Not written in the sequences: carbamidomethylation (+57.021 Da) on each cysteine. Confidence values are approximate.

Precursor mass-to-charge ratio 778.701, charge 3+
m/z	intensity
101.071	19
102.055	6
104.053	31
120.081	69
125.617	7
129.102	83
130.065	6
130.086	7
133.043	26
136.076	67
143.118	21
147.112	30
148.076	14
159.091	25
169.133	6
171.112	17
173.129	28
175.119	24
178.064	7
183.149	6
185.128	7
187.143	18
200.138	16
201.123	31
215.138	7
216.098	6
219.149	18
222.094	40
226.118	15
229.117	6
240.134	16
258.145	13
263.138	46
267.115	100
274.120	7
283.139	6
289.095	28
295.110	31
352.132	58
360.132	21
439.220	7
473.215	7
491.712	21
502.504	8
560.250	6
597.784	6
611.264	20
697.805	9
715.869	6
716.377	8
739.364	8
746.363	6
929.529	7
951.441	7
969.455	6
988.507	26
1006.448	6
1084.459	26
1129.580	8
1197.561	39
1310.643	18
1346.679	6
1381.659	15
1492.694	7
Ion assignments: y(1) +K (147.112), y(3) +YE (439.220), y(5) +GD (611.264), y(6) +K (739.364), y(8) +ET (969.455), y(10) +LD (1197.561), y(11) +I (1310.643), b(2) +MY (295.110), b(3) +G (352.132), y(1)-H2O (129.102), y(1)-NH3 (130.086), y(2)-H2O (258.145), y(8)-H2O (951.441), y(13)-NH3 (1492.694), y(13)-H2O++ (746.363), b(9)-H2O (1006.448), a(2) (267.115), internal CQA (360.132), internal LCQA (473.215), Q immonium (101.071), E immonium (102.055), M immonium (104.053), C(cam) immonium (133.043), Y immonium (136.076)
Likeliest peptide: MYGISLCQAILDETKGDYEK
ID confidence: 0.99
Competing matches: -
Mods: only the fixed ones; Elemental formula: C101H160N24O35S2; Intensity explained: 49%; Bonds covered: 9 of 19; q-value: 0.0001; Protein match: Annexin A1 (ANXA1, P04083); Residues: 318-337; Species: Homo sapiens

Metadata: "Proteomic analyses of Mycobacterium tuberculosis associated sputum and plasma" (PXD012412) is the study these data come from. The study's record names Mycobacterium tuberculosis and Homo sapiens. Recorded for this sample: extract: FASP tryptic digest. Protease: trypsin. MS instrument: Q Exactive | fragmentation: HCD.